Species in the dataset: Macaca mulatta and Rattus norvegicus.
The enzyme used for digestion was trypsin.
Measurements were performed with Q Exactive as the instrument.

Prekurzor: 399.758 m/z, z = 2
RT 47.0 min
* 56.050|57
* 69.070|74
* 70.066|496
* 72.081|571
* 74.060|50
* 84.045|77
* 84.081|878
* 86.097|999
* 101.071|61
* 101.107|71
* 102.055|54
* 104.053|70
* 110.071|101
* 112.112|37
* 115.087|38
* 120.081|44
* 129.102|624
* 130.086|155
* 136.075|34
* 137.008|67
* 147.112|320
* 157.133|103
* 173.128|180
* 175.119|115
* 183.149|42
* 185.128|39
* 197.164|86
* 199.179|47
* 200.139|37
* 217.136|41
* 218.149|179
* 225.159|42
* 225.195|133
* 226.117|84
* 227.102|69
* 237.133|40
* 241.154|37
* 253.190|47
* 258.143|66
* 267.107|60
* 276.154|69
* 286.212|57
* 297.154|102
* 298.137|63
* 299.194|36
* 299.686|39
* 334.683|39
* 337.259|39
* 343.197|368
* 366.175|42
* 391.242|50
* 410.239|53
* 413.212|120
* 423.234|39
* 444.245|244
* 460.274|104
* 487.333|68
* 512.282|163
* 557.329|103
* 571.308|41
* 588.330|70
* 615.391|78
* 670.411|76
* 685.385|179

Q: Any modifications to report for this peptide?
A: No.

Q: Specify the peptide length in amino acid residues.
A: Number of residues: 7.

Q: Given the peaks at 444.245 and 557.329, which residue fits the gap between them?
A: The residue matching the gap of 113.084 is leucine or isoleucine (L/I), residue mass 113.084.

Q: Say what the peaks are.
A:
- 147.11: y1
- 218.15: y2
- 444.25: y4
- 557.33: y5
- 670.41: y6
- 129.10: y1-H2O
- 130.09: y1-NH3
- 200.14: y2-H2O
- 225.16: b2-NH3
- 337.26: b3-H2O
- 101.11: a1
- 391.24: p-NH3^2
- 298.14: internal-PEA
- 70.07: imm P
- 84.05: imm E-H2O
- 84.08: imm K-NH3
- 86.10: imm L/I
- 102.06: imm E

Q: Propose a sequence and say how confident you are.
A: KLLPEAK
Match confidence: 99%

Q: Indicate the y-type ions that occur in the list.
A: y1, y2, y4, y5 and y6.

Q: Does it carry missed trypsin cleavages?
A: Yes: after K1 (1 in all).